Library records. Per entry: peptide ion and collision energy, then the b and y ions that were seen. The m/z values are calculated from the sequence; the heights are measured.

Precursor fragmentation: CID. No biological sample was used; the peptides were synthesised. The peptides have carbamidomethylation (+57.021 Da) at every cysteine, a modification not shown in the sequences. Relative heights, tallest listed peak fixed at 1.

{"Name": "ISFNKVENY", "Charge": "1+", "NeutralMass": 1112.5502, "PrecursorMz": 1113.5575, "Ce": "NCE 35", "data": [[1000.473,0.060,"y8+"],[932.484,0.651,"b8+"],[913.441,0.183,"y7+"],[818.441,0.700,"b7+"],[766.373,0.147,"y6+"],[689.398,1.000,"b6+"],[652.330,0.150,"y5+"],[590.330,0.287,"b5+"],[524.235,0.012,"y4+"],[462.235,0.088,"b4+"],[425.167,0.014,"y3+"],[348.192,0.007,"b3+"]]}

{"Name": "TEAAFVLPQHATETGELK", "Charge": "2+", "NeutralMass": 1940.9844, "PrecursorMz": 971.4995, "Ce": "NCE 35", "data": [[1795.886,0.012,"b17+"],[1711.901,0.002,"y16+"],[1682.802,0.048,"b16+"],[1640.864,0.005,"y15+"],[1569.827,0.037,"y14+"],[1553.759,0.003,"b15+"],[1496.738,0.012,"b14+"],[1422.759,0.113,"y13+"],[1395.690,0.048,"b13+"],[1323.690,0.368,"y12+"],[1266.648,0.014,"b12+"],[1210.606,1.000,"y11+"],[1165.600,0.030,"b11+"],[1113.553,0.012,"y10+"],[1094.563,0.026,"b10+"],[985.495,0.035,"y9+"],[957.504,0.004,"b9+"],[920.976,0.004,"y17++"],[856.454,0.068,"y16++"],[848.436,0.046,"y8+"],[841.905,0.008,"b16++"],[829.445,0.001,"b8+"],[820.936,0.031,"y15++"],[785.417,0.061,"y14++"],[777.399,0.040,"y7+"],[777.383,0.040,"b15++"],[748.873,0.001,"b14++"],[732.393,0.045,"b7+"],[711.883,0.019,"y13++"],[698.349,0.001,"b13++"],[676.351,0.011,"y6+"],[662.349,0.022,"y12++"],[619.309,0.045,"b6+"],[605.807,0.024,"y11++"],[583.304,0.013,"b11++"],[557.280,0.002,"y10++"],[547.309,0.040,"y5+"],[520.240,0.021,"b5+"],[493.251,0.003,"y9++"],[446.261,0.011,"y4+"],[389.239,0.011,"y3+"],[373.172,0.018,"b4+"],[302.135,0.016,"b3+"]]}

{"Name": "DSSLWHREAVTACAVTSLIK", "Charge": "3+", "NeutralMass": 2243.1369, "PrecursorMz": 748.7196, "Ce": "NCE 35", "data": [[1513.685,0.002,"b13+"],[1362.730,0.020,"y13+"],[1353.655,0.031,"b12+"],[1282.617,0.017,"b11+"],[1233.687,0.019,"y12+"],[1181.570,0.076,"b10+"],[1162.650,0.076,"y11+"],[1082.501,0.116,"b9+"],[1063.582,0.308,"y10+"],[1049.523,0.357,"b19++"],[1021.546,0.055,"y18++"],[1011.464,0.115,"b8+"],[992.981,0.151,"b18++"],[978.030,0.105,"y17++"],[962.534,0.249,"y9+"],[936.439,0.153,"b17++"],[921.488,0.480,"y16++"],[892.923,0.220,"b16++"],[891.497,0.454,"y8+"],[882.422,0.180,"b7+"],[842.399,0.272,"b15++"],[828.448,0.296,"y15++"],[792.865,0.188,"b14++"],[759.919,0.199,"y14++"],[731.466,1.000,"y7+"],[726.321,0.192,"b6+"],[681.869,0.173,"y13++"],[677.331,0.330,"b12++"],[660.429,0.309,"y6+"],[641.812,0.222,"b11++"],[617.347,0.293,"y12++"],[591.289,0.408,"b10++"],[589.262,0.142,"b5+"],[581.829,0.107,"y11++"],[561.361,0.226,"y5+"],[541.754,0.309,"b9++"],[532.294,0.086,"y10++"],[506.236,0.110,"b8++"],[481.771,0.042,"y9++"],[460.313,0.065,"y4+"],[446.252,0.083,"y8++"],[403.182,0.034,"b4+"],[373.281,0.069,"y3+"],[366.237,0.028,"y7++"],[363.664,0.023,"b6++"],[330.718,0.048,"y6++"],[290.098,0.077,"b3+"],[281.184,0.008,"y5++"],[260.197,0.100,"y2+"]]}

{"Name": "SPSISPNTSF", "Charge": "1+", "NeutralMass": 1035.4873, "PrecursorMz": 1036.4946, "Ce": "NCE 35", "data": [[949.463,0.042,"y9+"],[871.416,0.168,"b9+"],[852.410,0.076,"y8+"],[784.384,0.099,"b8+"],[765.378,0.069,"y7+"],[683.336,0.068,"b7+"],[652.294,0.623,"y6+"],[569.293,0.008,"b6+"],[565.262,1.000,"y5+"],[472.240,0.078,"b5+"],[468.209,0.024,"y4+"],[385.208,0.014,"b4+"],[354.166,0.014,"y3+"]]}

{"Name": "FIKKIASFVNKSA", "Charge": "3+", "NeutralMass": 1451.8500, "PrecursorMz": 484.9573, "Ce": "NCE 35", "data": [[1148.683,0.005,"b10+"],[1064.610,0.007,"y10+"],[1034.640,0.019,"b9+"],[936.515,0.026,"y9+"],[935.571,0.022,"b8+"],[823.431,0.045,"y8+"],[788.503,0.061,"b7+"],[752.394,0.157,"y7+"],[701.471,0.150,"b6+"],[682.408,0.439,"b12++"],[665.362,0.138,"y6+"],[653.398,0.225,"y12++"],[638.892,0.337,"b11++"],[630.434,0.150,"b5+"],[596.856,1.000,"y11++"],[574.845,0.066,"b10++"],[532.809,0.096,"y10++"],[518.293,0.352,"y5+"],[517.350,0.084,"b4+"],[468.761,0.173,"y9++"],[468.289,0.590,"b8++"],[419.225,0.276,"y4+"],[412.219,0.100,"y8++"],[394.755,0.070,"b7++"],[389.255,0.037,"b3+"],[376.701,0.069,"y7++"],[351.239,0.139,"b6++"],[333.184,0.051,"y6++"],[305.182,0.038,"y3+"],[261.160,0.111,"b2+"],[259.650,0.022,"y5++"],[259.178,0.034,"b4++"],[210.116,0.013,"y4++"],[195.131,0.016,"b3++"],[177.087,0.071,"y2+"],[153.095,0.006,"y3++"]]}

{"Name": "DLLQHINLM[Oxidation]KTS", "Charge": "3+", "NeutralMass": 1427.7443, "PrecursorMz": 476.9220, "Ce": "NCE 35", "data": [[1094.566,0.001,"b9+"],[1087.556,0.001,"y9+"],[959.498,0.006,"y8+"],[947.531,0.002,"b8+"],[834.447,0.010,"b7+"],[822.439,0.007,"y7+"],[720.404,0.007,"b6+"],[709.355,0.024,"y6+"],[662.358,0.108,"b11++"],[657.366,0.006,"y11++"],[611.834,0.010,"b10++"],[607.320,0.022,"b5+"],[600.824,1.000,"y10++"],[595.312,0.036,"y5+"],[547.787,0.003,"b9++"],[544.282,0.227,"y9++"],[482.228,0.015,"y4+"],[480.253,0.005,"y8++"],[470.261,0.021,"b4+"],[417.727,0.028,"b7++"],[411.723,0.020,"y7++"],[360.706,0.015,"b6++"],[355.181,0.016,"y6++"],[342.202,0.054,"b3+"],[335.193,0.010,"y3+"],[304.164,0.004,"b5++"],[298.160,0.021,"y5++"],[229.118,0.194,"b2+"],[207.098,0.006,"y2+"],[168.100,0.001,"y3++"]]}

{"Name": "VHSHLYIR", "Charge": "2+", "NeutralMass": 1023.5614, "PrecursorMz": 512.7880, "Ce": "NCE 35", "data": [[925.500,0.001,"y7+"],[850.457,0.060,"b7+"],[788.441,1.000,"y6+"],[737.373,0.037,"b6+"],[701.409,0.435,"y5+"],[574.310,0.058,"b5+"],[564.350,0.076,"y4+"],[463.254,0.469,"y7++"],[461.226,0.044,"b4+"],[451.266,0.083,"y3+"],[425.732,0.014,"b7++"],[394.724,0.067,"y6++"],[369.190,0.013,"b6++"],[351.208,0.024,"y5++"],[324.167,0.092,"b3+"],[288.203,0.112,"y2+"],[237.135,0.462,"b2+"],[231.116,0.005,"b4++"],[175.119,0.052,"y1+"]]}